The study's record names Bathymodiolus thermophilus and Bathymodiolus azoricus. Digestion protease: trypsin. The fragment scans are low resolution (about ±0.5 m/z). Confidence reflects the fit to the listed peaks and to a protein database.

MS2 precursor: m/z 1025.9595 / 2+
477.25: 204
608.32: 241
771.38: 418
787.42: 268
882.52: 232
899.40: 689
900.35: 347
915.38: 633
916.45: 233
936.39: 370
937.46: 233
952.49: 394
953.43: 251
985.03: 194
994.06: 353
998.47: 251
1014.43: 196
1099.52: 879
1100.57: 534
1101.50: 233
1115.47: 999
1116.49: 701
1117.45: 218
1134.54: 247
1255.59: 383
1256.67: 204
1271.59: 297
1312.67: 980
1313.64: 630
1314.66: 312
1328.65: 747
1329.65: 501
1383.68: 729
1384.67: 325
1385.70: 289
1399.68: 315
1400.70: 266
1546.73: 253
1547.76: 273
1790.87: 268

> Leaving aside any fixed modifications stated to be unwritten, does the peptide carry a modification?
Yes. Modification(s): oxidation on M2.

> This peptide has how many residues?
Its length is 18 residues.

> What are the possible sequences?
LM(ox)DEYAGGVTVQYMTNDK
Match confidence: very strong, 99%
Close rivals: none close

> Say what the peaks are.
y4 = 477.25 | y5 = 608.32 | y6 = 771.38 | y7 = 899.40 | y7 13C = 900.35 | b9 = 952.49 | b9 13C = 953.43 | y8 = 998.47 | y9 = 1099.52 | y9 13C = 1100.57 | b11-H2O = 1134.54 | y11 = 1255.59 | y11 13C = 1256.67 | y12 = 1312.67 | y12 13C = 1313.64 | y13 = 1383.68 | y13 13C = 1384.67 | y14 = 1546.73 | y14 13C = 1547.76 | y16 = 1790.87